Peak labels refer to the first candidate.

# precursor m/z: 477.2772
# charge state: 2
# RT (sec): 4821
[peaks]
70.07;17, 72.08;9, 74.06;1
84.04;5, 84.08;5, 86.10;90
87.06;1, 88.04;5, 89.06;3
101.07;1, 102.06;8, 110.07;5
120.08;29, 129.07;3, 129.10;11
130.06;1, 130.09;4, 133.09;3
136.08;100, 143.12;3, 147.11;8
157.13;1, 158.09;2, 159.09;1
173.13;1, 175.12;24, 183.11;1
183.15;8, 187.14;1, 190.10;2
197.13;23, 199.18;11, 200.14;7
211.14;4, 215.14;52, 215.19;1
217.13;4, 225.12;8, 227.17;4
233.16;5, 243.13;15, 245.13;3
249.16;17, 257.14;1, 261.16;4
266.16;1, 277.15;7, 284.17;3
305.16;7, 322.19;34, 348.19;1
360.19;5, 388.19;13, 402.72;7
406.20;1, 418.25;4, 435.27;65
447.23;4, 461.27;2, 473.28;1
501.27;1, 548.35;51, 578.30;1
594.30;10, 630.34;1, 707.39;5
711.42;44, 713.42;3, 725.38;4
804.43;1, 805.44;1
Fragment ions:
mz,ion
175.12,y1
322.19,y2
435.27,y3
548.35,y4
711.42,y5
243.13,b2
406.20,b3
158.09,y1-NH3
305.16,y2-NH3
418.25,y3-NH3
225.12,b2-H2O
388.19,b3-H2O
501.27,b4-H2O
102.06,a1
215.14,a2
199.18,int. LL-CO
227.17,int. LL
233.16,int. LF-CO
249.16,int. LY-CO
261.16,int. LF
277.15,int. LY
84.04,immonium E-H2O
86.10,immonium L/I
120.08,immonium F
136.08,immonium Y
Peptide: ELYLLFR
Estimated confidence: very high
Modifications: none; Elemental formula: C47H72N10O11; Theoretical neutral mass: 952.5382 Da; Intensity explained: 76%; Cleavages seen: 5 of 6; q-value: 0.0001; Protein match: RRM domain-containing protein (A0A7M7QSY6); Residues: 367-373; Organism: Nasonia vitripennis; Measured neutral mass: 952.540 Da; Stretches of unproven order: E1-L2
Probably mixed in: FPLFGGWK/2 at m/z 476.26, with y1 147.11, b2 245.13, y4 447.23, y5 594.30, y6 707.39, y7 804.43

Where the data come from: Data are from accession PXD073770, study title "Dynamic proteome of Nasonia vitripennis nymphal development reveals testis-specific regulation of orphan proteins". The sample was taken from Nasonia vitripennis. Enzyme: trypsin. Instrument = Q Exactive HF.